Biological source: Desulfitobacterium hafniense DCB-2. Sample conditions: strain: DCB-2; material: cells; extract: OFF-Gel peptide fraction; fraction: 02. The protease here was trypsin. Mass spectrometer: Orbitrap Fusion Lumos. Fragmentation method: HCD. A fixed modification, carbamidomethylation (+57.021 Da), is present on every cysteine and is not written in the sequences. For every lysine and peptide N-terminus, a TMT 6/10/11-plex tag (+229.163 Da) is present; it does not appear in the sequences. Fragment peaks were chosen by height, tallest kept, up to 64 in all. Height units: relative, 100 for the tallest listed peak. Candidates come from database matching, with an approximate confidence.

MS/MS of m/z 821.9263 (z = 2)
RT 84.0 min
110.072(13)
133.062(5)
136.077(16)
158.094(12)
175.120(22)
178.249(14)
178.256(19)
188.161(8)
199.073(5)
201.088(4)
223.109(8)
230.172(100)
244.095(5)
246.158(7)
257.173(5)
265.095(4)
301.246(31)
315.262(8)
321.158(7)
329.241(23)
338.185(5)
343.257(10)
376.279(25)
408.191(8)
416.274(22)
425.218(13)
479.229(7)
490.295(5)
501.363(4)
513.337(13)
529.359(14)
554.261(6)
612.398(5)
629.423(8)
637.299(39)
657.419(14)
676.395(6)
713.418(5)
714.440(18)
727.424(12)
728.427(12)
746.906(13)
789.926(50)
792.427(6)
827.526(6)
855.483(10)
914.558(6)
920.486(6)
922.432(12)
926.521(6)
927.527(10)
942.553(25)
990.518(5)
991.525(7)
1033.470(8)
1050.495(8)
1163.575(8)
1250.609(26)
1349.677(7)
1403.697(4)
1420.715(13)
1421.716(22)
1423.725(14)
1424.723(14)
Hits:
- VSLQGLDM[Oxidation]ESYR: very strong
Mods: oxidation on M8 | Mass error: +8.8 ppm | Explained intensity: 59% | From protein: Radical SAM domain protein (Dhaf_4172, B8FTT8) | Position in protein: 141-152 | Protein's organism: Desulfitobacterium hafniense | Precursor neutral mass: 1641.838 Da
Identified fragments:
110.072(13) <unknown>
133.062(5) <unknown>
136.077(16) <immonium Y>
158.094(12) <y1-NH3>
175.120(22) <y1>
178.249(14) <unknown>
178.256(19) <unknown>
188.161(8) <unknown>
199.073(5) <unknown>
201.088(4) <unknown>
223.109(8) <unknown>
230.172(100) <tag ion>
244.095(5) <unknown>
246.158(7) <unknown>
257.173(5) <unknown>
265.095(4) <unknown>
301.246(31) <a1>
315.262(8) <unknown>
321.158(7) <y2-NH3>
329.241(23) <b1>
338.185(5) <y2>
343.257(10) <unknown>
376.279(25) <unknown>
408.191(8) <y3-NH3>
416.274(22) <b2>
425.218(13) <y3>
479.229(7) <unknown>
490.295(5) <unknown>
501.363(4) <a3>
513.337(13) <unknown>
529.359(14) <b3>
554.261(6) <y4>
612.398(5) <unknown>
629.423(8) <a4>
637.299(39) <y5-CH4SO>
657.419(14) <b4>
676.395(6) <unknown>
713.418(5) <unknown>
714.440(18) <b5>
727.424(12) <unknown>
728.427(12) <unknown>
746.906(13) <unknown>
789.926(50) <precursor-CH4SO++>
792.427(6) <unknown>
827.526(6) <b6>
855.483(10) <unknown>
914.558(6) <a7>
920.486(6) <unknown>
922.432(12) <y8-CH4SO>
926.521(6) <unknown>
927.527(10) <unknown>
942.553(25) <b7>
990.518(5) <unknown>
991.525(7) <unknown>
1033.470(8) <unknown>
1050.495(8) <y9-CH4SO>
1163.575(8) <y10-CH4SO>
1250.609(26) <y11-CH4SO>
1349.677(7) <unknown>
1403.697(4) <unknown>
1420.715(13) <unknown>
1421.716(22) <unknown>
1423.725(14) <unknown>
1424.723(14) <unknown>